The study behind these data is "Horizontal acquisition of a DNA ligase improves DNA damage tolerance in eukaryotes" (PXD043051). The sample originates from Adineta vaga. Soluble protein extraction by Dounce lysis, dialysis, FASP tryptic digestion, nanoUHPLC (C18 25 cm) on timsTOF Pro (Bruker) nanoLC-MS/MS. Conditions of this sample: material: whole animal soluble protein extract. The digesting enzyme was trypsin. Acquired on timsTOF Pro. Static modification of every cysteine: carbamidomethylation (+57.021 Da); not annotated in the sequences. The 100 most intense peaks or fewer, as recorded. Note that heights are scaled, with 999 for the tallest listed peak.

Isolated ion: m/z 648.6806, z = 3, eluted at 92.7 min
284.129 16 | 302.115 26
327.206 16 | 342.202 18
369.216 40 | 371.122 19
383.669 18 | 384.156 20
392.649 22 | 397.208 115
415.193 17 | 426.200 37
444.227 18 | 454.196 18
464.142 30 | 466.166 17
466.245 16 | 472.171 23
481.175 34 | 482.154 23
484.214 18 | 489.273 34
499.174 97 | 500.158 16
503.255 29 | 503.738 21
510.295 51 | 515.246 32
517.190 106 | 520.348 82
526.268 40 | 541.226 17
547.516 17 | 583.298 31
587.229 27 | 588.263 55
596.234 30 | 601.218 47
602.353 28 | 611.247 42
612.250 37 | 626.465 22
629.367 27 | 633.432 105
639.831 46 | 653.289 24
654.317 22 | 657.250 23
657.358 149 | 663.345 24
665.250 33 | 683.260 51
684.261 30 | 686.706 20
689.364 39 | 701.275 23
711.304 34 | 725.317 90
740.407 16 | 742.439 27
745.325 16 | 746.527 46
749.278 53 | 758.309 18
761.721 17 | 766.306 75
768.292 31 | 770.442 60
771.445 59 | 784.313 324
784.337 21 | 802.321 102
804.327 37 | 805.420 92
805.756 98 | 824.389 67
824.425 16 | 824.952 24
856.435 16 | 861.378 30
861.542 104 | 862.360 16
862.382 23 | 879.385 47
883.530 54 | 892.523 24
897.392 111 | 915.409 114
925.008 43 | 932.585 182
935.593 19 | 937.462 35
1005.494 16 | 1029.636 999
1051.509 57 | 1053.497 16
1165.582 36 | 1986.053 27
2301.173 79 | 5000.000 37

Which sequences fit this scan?
EGDQSPSTIPADIIFIIK
Posterior probability: 98%

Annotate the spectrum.
y4 520.348 | y5 633.432 | y6 746.527 | y7 861.542 | y8 932.585 | y9 1029.636 | b5 517.190 | b7 701.275 | b8 802.321 | b9 915.409 | b5-H2O 499.174 | b5-NH3 500.158 | b6-H2O 596.234 | b7-H2O 683.260 | b8-H2O 784.313 | b9-H2O 897.392 | internal DII 342.202 | internal IPAD 397.208 | internal DIIF 489.273 | internal PADII 510.295 | internal PADIIF 657.358 | b7-H2O 13C 684.261

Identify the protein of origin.
J domain-containing protein (XAT740_LOCUS17942, A0A814NJL6, Adineta ricciae), residues 218 to 235 (not unique: other genes encoding it, 1).

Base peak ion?
The signal at m/z 1029.636 corresponds to y9, namely the last 9 residues (PADIIFIIK), charge 1+.

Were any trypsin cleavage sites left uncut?
It has none.

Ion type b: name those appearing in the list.
b5, b7, b8 and b9.